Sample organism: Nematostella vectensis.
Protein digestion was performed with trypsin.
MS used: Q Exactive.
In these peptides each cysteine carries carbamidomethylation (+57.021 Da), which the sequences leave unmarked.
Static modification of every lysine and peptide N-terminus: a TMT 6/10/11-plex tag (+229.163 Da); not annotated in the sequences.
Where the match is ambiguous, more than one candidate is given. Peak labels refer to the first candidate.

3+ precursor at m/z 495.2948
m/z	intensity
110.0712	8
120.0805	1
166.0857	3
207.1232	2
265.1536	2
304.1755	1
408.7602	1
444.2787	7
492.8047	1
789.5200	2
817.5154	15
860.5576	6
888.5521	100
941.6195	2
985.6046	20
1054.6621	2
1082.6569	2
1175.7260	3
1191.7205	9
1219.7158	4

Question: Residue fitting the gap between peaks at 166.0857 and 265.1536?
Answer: The two peaks differ by 99.0679; this matches valine (V), residue mass 99.0684.

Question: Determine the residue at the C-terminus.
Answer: It is phenylalanine (F).

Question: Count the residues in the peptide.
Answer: 9 residues long.

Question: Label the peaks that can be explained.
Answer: {"166.0857": "y1 +F", "265.1536": "y2 +V", "817.5154": "b3 +KTE", "888.5521": "b4 +A", "985.6046": "b5 +P", "1082.6569": "b6 +P", "1219.7158": "b7 +H", "789.5200": "a3", "860.5576": "a4", "1054.6621": "a6", "1191.7205": "a7", "110.0712": "imm H", "120.0805": "imm F"}

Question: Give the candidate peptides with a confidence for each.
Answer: KTEAPPHVF, very strong

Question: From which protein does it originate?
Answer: Uncharacterized protein (NEMVEDRAFT_v1g93924, A7RUG0), residues 142 to 150; the same sequence is also encoded elsewhere (other genes: 1).

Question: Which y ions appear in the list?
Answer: y1 and y2.